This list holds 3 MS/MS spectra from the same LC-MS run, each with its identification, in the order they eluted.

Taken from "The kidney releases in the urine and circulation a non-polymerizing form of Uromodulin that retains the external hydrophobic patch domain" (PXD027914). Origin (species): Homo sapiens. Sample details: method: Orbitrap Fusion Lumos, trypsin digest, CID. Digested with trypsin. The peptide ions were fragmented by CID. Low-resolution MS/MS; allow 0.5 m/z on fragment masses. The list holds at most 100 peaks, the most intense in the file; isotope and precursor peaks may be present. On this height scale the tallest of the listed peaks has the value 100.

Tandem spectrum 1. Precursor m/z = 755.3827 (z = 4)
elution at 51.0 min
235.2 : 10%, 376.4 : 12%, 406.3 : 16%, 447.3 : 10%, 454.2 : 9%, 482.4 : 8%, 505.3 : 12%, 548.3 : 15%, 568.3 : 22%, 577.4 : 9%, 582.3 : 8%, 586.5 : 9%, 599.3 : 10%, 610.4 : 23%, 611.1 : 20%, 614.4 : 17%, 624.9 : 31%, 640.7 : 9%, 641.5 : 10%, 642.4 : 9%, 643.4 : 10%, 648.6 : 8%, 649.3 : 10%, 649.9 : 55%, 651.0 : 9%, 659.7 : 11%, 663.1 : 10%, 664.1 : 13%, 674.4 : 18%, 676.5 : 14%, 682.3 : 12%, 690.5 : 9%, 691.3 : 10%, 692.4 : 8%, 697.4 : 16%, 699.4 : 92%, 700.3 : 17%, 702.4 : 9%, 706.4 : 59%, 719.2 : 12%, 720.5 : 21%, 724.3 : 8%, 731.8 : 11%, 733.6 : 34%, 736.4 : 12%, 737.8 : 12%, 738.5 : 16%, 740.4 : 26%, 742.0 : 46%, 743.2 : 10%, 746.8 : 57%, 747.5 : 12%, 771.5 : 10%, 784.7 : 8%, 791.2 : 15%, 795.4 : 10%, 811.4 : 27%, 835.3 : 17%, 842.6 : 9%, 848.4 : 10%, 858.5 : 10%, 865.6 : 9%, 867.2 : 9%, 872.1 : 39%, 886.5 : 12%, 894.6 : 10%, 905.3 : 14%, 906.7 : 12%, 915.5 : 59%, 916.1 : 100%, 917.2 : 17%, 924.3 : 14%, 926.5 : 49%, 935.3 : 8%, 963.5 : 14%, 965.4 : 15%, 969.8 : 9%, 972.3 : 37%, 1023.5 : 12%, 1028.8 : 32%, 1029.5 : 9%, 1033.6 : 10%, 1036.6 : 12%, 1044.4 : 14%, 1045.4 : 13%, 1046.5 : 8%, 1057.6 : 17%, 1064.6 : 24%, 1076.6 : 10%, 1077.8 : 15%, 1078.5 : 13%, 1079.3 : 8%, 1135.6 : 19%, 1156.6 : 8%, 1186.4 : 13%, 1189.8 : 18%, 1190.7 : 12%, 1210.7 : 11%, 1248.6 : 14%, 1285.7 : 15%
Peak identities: y16^2+ at 915.5 | y25^3+ at 926.5 | y24^3+ or b25^3+ at 872.1 | y17^2+ at 972.3 | y18^2+ at 1028.8 | b12 at 1189.8 | y3 or b4 at 406.3 | b6 at 548.3 | y9 at 1044.4 | b18^2+ at 924.3 | b10 at 963.5 | y4 at 505.3 | b8 at 736.4 | b12 13C at 1190.7 | y7 at 886.5 | y6 at 771.5 | b7 at 649.3 | b11 at 1076.6 | y15^2+ at 867.2 | b10^2+ at 482.4
Putative IDs:
1. GGKYAATSQVLLPSKDVMQGTDEHVVC[+57.0215]K - high, 99%
Monoisotopic mass: 3017.4950 Da; Source protein: Immunoglobulin heavy constant mu (IGHM, P01871); Location: 62-89; Protein's organism: Homo sapiens

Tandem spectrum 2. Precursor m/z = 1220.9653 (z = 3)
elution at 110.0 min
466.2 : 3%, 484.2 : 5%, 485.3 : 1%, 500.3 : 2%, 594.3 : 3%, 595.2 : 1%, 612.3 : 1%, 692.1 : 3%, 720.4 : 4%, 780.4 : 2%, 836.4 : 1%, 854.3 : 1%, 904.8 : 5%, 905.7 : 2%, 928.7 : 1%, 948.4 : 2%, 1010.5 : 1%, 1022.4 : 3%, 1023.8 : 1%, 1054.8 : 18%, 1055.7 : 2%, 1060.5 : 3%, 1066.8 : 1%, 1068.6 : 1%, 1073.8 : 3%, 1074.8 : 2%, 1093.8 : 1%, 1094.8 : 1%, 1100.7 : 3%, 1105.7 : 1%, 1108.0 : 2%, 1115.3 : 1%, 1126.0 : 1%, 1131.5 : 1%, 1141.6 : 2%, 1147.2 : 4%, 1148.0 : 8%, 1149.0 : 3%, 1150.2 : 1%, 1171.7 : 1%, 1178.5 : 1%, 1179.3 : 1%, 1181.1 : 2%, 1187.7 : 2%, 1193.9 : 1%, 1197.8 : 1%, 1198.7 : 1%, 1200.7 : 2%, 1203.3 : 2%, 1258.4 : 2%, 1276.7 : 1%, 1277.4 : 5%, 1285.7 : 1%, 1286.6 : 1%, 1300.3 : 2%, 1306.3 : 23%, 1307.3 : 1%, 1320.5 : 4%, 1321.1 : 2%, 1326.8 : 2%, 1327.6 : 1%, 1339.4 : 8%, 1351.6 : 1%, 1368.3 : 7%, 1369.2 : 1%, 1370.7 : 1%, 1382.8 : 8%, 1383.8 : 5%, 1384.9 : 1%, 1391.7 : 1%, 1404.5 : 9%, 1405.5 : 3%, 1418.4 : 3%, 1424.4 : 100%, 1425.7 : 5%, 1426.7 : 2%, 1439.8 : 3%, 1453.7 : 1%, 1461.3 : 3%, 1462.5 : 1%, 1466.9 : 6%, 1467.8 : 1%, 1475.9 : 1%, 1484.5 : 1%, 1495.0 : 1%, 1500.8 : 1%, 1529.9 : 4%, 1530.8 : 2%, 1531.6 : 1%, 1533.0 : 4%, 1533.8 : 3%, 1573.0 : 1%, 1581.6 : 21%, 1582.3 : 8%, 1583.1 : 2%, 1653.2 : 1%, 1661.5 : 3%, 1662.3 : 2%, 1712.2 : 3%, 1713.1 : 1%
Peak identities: y29^2+ at 1581.6 | y29^3+ at 1054.8 | y26^2+ at 1404.5 | y12 at 1382.8 | y12 13C at 1383.8 | y24^2+ at 1320.5 | y13 at 1529.9 | y28^2+ at 1533.0 | y6 at 720.4 | y31^2+ at 1712.2 | b9 at 1022.4 | y9 at 1060.5 | y30^2+ at 1661.5 | y13 13C at 1530.8
Putative IDs:
1. THTC[+57.0215]PPC[+57.0215]PAPELLGGPSVFLFPPKPKDTLMISR - fairly high, 90%
Monoisotopic mass: 3659.8666 Da

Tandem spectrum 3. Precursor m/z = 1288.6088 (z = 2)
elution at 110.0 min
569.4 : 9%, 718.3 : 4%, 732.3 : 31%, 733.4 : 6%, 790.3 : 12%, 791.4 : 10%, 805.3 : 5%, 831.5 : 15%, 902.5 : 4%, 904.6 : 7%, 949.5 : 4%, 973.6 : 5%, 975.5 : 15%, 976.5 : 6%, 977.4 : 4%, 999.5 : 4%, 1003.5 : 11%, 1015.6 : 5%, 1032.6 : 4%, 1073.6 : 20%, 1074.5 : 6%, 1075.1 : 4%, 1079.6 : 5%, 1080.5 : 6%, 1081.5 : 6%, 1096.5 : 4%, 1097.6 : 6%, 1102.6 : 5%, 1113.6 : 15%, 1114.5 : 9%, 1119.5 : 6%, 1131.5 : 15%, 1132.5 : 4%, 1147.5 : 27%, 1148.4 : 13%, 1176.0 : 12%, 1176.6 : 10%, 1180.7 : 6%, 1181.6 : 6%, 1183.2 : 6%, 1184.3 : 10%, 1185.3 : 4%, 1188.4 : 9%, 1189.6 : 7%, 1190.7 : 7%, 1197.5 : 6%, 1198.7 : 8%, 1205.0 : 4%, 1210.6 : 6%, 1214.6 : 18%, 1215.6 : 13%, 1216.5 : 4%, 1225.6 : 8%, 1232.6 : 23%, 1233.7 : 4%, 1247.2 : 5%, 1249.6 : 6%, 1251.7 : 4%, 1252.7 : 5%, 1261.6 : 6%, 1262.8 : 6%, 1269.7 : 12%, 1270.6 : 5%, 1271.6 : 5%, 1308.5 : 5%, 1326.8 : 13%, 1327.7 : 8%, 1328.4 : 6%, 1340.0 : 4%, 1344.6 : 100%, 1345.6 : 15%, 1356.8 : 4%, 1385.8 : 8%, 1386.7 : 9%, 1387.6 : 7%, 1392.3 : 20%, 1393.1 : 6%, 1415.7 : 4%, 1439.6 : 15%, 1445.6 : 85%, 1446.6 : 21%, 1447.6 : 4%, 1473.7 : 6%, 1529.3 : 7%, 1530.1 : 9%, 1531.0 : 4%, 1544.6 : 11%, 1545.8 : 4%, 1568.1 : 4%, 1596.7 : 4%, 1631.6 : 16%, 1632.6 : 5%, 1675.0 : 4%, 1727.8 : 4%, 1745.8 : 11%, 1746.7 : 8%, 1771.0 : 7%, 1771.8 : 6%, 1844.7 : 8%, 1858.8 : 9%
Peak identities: y11 at 1344.6 | y12 at 1445.6 | y5 at 732.3 | b11 at 1232.6 | y12 13C at 1446.6 | b11-H2O at 1214.6 | y14 at 1631.6 | b10 at 1131.5 | y11 13C at 1345.6 | b10-H2O at 1113.6 | b7 or y6 at 831.5 | y13 at 1544.6 | y8 at 1003.5 | y15 or b16 at 1745.8 | y4 at 569.4 | y16 at 1858.8 | y5 13C at 733.4 | b9-NH3 at 1015.6 | y14 13C at 1632.6 | y7 at 902.5 | b6 at 718.3 | b10 13C at 1132.5 | b11 13C at 1233.7 | b9 at 1032.6
Putative IDs:
1. NQFSLQLNSVTPEDTAVYYC[+57.0215]AR - high, 99%
Monoisotopic mass: 2575.2013 Da; Source protein: Immunoglobulin heavy variable 6-1 (IGHV6-1, A0A0B4J1U7); Location: 100-121; Protein's organism: Homo sapiens